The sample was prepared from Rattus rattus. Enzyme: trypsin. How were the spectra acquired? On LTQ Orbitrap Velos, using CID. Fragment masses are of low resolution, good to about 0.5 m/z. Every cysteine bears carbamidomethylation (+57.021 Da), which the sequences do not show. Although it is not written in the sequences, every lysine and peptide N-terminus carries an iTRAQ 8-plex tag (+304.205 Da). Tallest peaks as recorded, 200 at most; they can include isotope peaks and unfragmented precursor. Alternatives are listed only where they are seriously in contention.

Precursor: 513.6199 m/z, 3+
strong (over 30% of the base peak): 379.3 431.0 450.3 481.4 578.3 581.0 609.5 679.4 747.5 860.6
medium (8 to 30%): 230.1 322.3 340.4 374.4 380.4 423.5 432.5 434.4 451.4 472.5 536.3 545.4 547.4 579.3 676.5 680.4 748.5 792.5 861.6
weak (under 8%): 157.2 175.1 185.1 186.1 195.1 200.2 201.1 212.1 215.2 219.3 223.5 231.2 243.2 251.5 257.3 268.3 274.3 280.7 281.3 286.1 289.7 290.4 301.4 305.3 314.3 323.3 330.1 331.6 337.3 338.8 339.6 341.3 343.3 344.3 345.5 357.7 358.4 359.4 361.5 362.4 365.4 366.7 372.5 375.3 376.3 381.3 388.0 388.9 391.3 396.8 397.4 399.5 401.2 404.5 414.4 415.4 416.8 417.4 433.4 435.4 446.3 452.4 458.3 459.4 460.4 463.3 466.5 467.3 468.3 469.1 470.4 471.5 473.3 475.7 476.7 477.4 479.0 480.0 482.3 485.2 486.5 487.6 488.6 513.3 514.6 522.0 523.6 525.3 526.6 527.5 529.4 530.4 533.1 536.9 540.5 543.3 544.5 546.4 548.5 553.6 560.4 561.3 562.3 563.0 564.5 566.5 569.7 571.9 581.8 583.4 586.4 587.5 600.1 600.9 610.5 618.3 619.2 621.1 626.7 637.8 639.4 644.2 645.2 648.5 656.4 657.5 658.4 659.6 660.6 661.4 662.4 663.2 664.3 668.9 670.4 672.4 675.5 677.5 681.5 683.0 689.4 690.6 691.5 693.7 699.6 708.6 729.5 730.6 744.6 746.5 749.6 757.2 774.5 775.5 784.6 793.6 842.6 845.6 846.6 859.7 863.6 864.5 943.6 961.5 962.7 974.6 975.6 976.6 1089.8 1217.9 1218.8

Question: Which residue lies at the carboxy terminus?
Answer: Residue: arginine (R).

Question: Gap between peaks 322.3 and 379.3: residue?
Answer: Observed 57.0, residue mass 57.0, matched to glycine (G).

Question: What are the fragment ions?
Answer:
ion	m/z
y1+ +R	175.1
y2+ +F	322.3
y3+ +G	379.3
y4+ +A	450.3
y5+ +Q	578.3
y6+ +T	679.4
y6++	340.4
y7+ +I	792.5
y7++	396.8
y8+ +A	863.6
y8++	432.5
b1+ +E	434.4
b2+ +I	547.4
b3+ +E	676.5
b3++	338.8
b4+ +A	747.5
b4++	374.4
b5+ +I	860.6
b5++	431.0
b6+ +T	961.5
b6++	481.4
b7++ +Q	545.4
b8++ +A	581.0
b9++ +G	609.5
b10++ +F	683.0
y6-H2O+	661.4
y6-NH3+	662.4
y7-H2O+	774.5
y7-H2O++	388.0
y8-H2O+	845.6
y8-H2O++	423.5
y10-H2O++	544.5
b6-H2O++	472.5
b7-H2O++	536.3
b8-H2O++	571.9
y3+ iso1	380.4
b1+ iso1	435.4
y4+ iso1	451.4
b2+ iso1	548.5
y5+ iso1	579.3
y6-NH3+ iso1	663.2
b3+ iso1	677.5
y6+ iso1	680.4
b4+ iso1	748.5
y7-H2O+ iso1	775.5
y7+ iso1	793.6
y8-H2O+ iso1	846.6
b5+ iso1	861.6
y8+ iso1	864.5
b6+ iso1	962.7

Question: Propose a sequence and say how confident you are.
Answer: EIEAITQAGFR
ID confidence: very strong

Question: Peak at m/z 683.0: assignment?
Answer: m/z 683.0 is assigned as b10++, that is, the first 10 residues (EIEAITQAGF), charge 2+.

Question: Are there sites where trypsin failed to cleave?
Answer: Missed cleavages: none.

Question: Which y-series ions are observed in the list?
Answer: y1, y2, y3, y4, y5, y6, y7 and y8.

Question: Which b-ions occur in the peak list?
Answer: b1, b2, b3, b4, b5, b6, b7, b8, b9 and b10.